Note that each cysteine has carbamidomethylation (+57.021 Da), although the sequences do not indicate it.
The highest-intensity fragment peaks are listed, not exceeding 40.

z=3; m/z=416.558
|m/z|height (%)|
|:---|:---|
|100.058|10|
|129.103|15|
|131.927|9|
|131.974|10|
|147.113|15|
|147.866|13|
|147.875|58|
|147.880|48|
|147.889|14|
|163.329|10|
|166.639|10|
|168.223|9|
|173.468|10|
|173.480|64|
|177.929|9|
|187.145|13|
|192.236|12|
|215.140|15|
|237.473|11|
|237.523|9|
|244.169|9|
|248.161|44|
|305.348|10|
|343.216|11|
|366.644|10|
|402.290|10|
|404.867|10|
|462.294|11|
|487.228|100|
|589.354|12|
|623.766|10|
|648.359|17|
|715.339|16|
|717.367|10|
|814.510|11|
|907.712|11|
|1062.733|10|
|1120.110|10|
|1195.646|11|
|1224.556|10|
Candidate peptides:
1. SRQDLDATLTK	0.99
Explained intensity: 31%
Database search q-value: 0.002
Protein match: Methyl-accepting chemotaxis protein (DVU_0591, Q72EI7)
Residues: 81-91
Measured neutral mass: 1246.652 Da
Peak assignments: 487.228 (b4), 248.161 (y2), 648.359 (y6), 715.339 (b6), 129.103 (y1-H2O), 147.113 (y1), 462.294 (y4)

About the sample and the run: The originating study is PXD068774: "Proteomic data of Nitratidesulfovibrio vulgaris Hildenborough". The sample analysed here came from Nitratidesulfovibrio vulgaris str. Hildenborough. Sample conditions: strain: Hildenborough DSM 644; material: whole cell pellet; treatment: no sulfamethoxazole; dose: 0 µM; medium: hydrogen, acetate, sulfate; time: day 31, late stationary phase; extract: tryptic digest of crude extract. The protease used was trypsin. Instrument and fragmentation method: Orbitrap Fusion, HCD.